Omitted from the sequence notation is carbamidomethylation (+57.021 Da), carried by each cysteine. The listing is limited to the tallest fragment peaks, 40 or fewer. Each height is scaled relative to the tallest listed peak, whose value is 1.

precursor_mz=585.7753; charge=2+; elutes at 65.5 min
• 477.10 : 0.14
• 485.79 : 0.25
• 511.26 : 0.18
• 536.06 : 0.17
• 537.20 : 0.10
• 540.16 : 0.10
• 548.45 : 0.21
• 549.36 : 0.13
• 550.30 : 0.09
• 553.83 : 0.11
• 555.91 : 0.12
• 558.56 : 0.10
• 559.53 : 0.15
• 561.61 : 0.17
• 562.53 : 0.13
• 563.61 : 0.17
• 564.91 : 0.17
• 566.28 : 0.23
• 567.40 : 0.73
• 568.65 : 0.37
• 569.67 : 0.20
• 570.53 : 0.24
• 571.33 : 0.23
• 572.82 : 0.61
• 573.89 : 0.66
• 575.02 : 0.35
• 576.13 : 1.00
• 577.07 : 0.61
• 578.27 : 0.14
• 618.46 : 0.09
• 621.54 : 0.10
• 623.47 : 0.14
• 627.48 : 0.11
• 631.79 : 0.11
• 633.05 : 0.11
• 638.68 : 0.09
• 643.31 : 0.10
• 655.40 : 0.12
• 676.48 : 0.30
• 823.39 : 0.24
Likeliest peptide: VTM[+15.9949]FGAACAAR (99%)
Formula: C48H79N15O15S2; Theoretical neutral mass: 1169.5321 Da; Share of listed intensity explained: 10%; Bond coverage: 3 of 10; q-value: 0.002; Protein's organism: Saccharomyces cerevisiae; Observed mass: 1169.536 Da; Order not shown by the fragments: V1-M3, G5-A6, A7-R11
Fragment ions: {"548.45": "y(5)", "676.48": "y(7)", "823.39": "y(8)", "623.47": "b(6)"}

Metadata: Sample species: Saccharomyces cerevisiae. Sample details: run type: fraction series; material: daughter cells; time: one synchronized cell cycle from virgin G1 cells; fraction: 24. The protease used was trypsin. These spectra were measured on LTQ Orbitrap. Fragment tolerance: 0.5 m/z.